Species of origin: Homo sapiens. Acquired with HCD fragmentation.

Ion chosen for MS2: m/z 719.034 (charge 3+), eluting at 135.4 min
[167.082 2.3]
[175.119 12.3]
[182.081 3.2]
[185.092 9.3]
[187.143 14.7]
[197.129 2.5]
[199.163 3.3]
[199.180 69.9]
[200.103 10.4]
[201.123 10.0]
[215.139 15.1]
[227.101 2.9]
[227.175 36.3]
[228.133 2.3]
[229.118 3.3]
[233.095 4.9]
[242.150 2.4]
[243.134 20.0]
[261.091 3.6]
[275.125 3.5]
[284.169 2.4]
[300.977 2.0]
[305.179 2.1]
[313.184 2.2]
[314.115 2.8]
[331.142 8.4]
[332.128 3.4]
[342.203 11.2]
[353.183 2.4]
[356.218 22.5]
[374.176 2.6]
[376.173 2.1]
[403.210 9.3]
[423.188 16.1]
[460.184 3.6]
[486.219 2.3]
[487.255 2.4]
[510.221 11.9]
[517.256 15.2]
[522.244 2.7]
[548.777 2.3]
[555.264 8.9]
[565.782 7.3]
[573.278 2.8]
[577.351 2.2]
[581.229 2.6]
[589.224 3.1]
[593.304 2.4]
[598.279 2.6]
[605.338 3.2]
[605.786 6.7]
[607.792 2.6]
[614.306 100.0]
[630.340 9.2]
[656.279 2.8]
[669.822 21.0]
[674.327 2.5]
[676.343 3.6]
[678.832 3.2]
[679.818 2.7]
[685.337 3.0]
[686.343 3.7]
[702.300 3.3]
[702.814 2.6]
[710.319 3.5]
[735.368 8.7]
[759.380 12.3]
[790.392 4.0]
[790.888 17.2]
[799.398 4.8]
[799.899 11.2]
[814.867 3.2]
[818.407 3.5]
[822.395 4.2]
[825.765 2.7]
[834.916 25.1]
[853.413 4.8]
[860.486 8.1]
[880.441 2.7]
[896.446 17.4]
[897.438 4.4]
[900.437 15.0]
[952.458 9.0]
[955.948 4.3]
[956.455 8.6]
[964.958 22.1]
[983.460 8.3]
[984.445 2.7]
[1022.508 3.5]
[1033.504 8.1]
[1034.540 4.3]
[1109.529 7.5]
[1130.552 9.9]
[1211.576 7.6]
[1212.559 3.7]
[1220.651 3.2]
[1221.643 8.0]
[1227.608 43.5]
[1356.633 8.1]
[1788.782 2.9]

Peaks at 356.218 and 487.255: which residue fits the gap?
The separation is 131.037, consistent with methionine (M) at residue mass 131.040.

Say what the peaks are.
y1 at 175.119 | a2 at 199.180 | int(AQ) at 200.103 | int(IE-28) at 215.139 | int(EP) at 227.101 | b2 at 227.175 | int(LN) at 228.133 | int(EM-28) at 233.095 | int(QI) at 242.150 | int(IE) at 243.134 | int(EM) at 261.091 | int(HH) at 275.125 | int(AQI) at 313.184 | int(EMA-18) at 314.115 | int(MAQ) at 331.142 | int(EMA) at 332.128 | b3 at 356.218 | int(IEM) at 374.176 | y3 at 403.210 | int(EMAQ) at 460.184 | b4 at 487.255 | y4 at 517.256 | y9(2+) at 565.782 | y10-17(2+) at 605.786 | y10(2+) at 614.306 | y5 at 630.340 | y11-18(2+) at 669.822 | y11(2+) at 678.832 | y12(2+) at 735.368 | y6 at 759.380 | y13-18(2+) at 790.392 | y13-17(2+) at 790.888 | y13(2+) at 799.398 | y14(2+) at 834.916 | y7 at 896.446 | y15(2+) at 900.437 | y16-18(2+) at 955.948 | y16-17(2+) at 956.455 | y16(2+) at 964.958 | y8 at 1033.504 | y9 at 1130.552 | y10 at 1227.608 | y11 at 1356.633

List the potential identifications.
- LIEMAQIEPPHHELNPMR 99%